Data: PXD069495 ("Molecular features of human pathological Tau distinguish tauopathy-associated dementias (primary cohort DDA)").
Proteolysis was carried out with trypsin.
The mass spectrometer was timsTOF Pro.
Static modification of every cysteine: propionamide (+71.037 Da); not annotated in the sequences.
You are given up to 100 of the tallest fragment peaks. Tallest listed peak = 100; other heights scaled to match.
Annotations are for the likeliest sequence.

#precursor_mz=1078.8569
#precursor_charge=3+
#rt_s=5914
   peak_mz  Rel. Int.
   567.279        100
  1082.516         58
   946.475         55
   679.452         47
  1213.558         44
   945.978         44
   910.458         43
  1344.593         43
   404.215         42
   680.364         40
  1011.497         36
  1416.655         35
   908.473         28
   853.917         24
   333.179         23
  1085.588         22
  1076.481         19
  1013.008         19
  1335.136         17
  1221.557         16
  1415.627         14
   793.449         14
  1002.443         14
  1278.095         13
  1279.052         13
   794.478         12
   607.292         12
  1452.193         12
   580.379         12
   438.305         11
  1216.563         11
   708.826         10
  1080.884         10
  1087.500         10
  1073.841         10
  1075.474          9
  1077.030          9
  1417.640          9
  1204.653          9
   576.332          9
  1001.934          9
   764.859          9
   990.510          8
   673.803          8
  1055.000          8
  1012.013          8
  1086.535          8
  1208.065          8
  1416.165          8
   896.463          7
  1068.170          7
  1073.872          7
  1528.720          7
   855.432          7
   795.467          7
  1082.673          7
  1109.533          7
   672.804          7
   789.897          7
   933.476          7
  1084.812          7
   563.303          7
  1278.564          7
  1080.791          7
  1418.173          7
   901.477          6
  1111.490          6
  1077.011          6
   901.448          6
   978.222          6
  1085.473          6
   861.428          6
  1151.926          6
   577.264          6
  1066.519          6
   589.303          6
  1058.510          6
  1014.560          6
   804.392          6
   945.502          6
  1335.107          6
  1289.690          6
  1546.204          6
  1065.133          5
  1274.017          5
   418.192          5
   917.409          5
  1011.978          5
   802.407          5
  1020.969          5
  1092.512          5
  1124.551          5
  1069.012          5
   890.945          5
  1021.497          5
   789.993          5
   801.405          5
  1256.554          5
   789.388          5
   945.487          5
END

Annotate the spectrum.
333.179,y3+
404.215,y4+
567.279,y5+
680.364,y6+
793.449,y7+
908.473,y8+
1082.516,y9+
1213.558,y10+
607.292,y10++
1344.593,y11+
672.804,y11++
1415.627,y12+
1528.720,y13+
764.859,y13++
1001.934,y18++
1075.474,y19++
1278.564,y23++
438.305,b4+
580.379,b6+
679.452,b7+
794.478,b8+
1014.560,b10+
1085.588,b11+
1289.690,b13+
789.388,b16++
853.917,b17++
910.458,b18++
945.978,b19++
1011.497,b20++
1077.011,b21++
1221.557,b23++
1278.095,b24++
1416.165,b26++
901.448,b18-H2O++
789.897,b16++ 13C
946.475,b19++ 13C
1002.443,y18++ 13C

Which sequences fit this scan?
KPVIAAVN[Deamidated]GYAFGGGCELAMMCDIIYAGEK
P(correct): 0.99

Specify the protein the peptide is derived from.
Enoyl-CoA hydratase, mitochondrial (ECHS1, P30084), residues 128 to 157.